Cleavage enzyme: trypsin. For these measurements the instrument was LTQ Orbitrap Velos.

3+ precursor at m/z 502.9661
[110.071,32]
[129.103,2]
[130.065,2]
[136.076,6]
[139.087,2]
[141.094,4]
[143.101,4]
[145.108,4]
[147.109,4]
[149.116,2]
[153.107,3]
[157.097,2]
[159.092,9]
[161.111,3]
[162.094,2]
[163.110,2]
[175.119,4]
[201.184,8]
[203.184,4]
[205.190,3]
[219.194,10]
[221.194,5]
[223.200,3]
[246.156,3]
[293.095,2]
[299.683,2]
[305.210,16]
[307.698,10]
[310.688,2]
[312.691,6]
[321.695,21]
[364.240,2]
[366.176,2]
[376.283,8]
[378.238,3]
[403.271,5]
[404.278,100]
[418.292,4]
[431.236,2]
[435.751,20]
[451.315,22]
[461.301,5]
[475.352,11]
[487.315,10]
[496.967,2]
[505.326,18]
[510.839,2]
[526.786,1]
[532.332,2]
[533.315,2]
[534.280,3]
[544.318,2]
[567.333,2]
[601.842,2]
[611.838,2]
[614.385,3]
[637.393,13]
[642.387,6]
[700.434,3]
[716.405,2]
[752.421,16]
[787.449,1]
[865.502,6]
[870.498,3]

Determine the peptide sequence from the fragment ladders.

Precursor: m/z 502.9661; charge: 3+; neutral mass: 1505.876 Da.

Take water plus a proton (19.018) as the start and read the y series from the C-terminus:
y1 451.315: +432.297 = K(+304.21)
y2 637.393: +186.078 = W
y3 752.421: +115.028 = D
y4 865.502: +113.081 = L/I
Remainder from the last y ion to MH+: 641.38 = a gap of unknown composition

b ions: N-terminus first, starting mass one proton (1.007):
b1 404.278: +403.271 = V with the terminal +304.21
b2 505.326: +101.048 = T
b3 642.387: +137.061 = H
b5 870.498: +228.111 = a gap consistent with D + L/I, or E + V, or M + P
Interval from the last b ion to the full peptide (MH+ less H2O): 618.38 = a gap consistent with K(+304.21) + W

(+304.21)-VTHLDWK(+304.21), calculated mass 1505.882 Da, is the peptide that was matched. The masses do not tell L from I, so that choice is not read from the ladders.

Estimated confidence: secure, 99%
Ions assigned:
mz,ion
404.278,b1+
110.071,imm H
451.315,y1+
321.695,b3++
435.751,b5++
505.326,b2+
752.421,y3+
305.210,tag ion
637.393,y2+
487.315,b2-H2O+
159.092,imm W
376.283,a1+
642.387,b3+
865.502,y4+
312.691,b3-H2O++
614.385,a3+
378.238,b4++
870.498,b5+
496.967,prec-H2O+++
310.688,y2-NH3++
366.176,int. HLD